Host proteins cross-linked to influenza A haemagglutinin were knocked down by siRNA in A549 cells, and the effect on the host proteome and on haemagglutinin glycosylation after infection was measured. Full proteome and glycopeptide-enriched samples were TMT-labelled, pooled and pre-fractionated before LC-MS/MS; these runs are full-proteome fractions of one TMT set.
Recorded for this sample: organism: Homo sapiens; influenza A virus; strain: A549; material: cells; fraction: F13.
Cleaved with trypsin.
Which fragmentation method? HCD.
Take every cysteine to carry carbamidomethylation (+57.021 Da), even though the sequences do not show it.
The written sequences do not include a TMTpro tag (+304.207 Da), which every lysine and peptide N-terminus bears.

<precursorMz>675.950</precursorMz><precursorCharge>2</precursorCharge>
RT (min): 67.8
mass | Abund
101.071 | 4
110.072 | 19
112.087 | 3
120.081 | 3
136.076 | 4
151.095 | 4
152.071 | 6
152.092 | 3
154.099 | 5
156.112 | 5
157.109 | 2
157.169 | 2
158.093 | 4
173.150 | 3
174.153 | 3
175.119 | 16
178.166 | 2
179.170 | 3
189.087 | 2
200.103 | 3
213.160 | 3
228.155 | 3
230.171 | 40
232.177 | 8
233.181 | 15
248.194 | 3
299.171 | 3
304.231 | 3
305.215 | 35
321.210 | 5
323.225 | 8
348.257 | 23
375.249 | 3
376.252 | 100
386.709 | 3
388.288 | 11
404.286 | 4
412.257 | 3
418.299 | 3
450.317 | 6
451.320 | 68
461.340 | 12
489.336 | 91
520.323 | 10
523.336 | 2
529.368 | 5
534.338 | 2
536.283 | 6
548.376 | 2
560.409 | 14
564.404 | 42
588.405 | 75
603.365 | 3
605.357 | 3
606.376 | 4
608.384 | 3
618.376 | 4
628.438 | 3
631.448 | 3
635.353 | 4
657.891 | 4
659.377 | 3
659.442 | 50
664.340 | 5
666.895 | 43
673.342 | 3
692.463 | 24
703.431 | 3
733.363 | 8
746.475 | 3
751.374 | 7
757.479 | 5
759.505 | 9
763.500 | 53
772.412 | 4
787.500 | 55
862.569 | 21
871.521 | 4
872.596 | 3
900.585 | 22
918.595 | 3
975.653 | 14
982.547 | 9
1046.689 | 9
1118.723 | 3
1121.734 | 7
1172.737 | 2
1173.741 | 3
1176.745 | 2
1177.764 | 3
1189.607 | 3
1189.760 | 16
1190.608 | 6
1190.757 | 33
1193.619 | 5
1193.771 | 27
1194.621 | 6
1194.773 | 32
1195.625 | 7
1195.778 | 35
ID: ALVAQLK, probable, 90%
PTMs: only the fixed ones
Elemental formula: C50[13C]14H113N11[15N]4O15
Bond coverage: 6 of 6
Source protein: Adenomatous polyposis coli protein (APC, P25054)
Neutral mass: 1349.885 Da
Peak identities: imm Q 101.071, int. AQ 200.103, int. LV 213.160, int. VAQ 299.171, tag ion 305.215, a1 348.257, b1 376.252, int. LVAQ 412.257, y1 451.320, a2 461.340, b2 489.336, a3 560.409, y2 564.404, b3 588.405, a4 631.448, b4 659.442, y3 692.463, y4-NH3 746.475, a5 759.505, y4 763.500, b5 787.500, y5 862.569, b6 900.585, y6 975.653